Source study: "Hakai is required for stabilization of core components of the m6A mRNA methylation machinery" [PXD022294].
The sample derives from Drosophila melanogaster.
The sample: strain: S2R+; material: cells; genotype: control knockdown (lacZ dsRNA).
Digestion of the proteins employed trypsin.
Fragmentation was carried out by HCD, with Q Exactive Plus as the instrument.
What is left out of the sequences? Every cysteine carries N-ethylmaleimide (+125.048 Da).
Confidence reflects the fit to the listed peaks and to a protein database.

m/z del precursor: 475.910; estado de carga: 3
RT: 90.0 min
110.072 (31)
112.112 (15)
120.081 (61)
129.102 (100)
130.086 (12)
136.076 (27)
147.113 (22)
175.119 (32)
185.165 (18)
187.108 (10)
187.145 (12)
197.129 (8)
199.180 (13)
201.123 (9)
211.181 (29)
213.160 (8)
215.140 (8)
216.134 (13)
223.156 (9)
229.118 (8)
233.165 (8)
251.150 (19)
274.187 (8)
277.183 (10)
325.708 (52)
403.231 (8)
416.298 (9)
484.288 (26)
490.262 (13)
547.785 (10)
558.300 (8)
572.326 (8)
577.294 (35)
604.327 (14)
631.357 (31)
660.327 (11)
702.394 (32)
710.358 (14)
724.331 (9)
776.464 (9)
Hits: {"RVIDFAM[Oxidation]SSEVR": 0.99}
Chemical formula: C60H100N18O20S
Share of listed intensity explained: 34%
Bonds covered: 8 of 11
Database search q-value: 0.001
Order not shown by the fragments: R1-D4
Peak assignments: b2-NH3++ (120.081), y1+ (175.119), y2+ (274.187), y3+ (403.231), b4+ (484.288), y4+ (490.262), y5+ (577.294), b5+ (631.357), y6-CH4SO+ (660.327), b6+ (702.394), y6+ (724.331)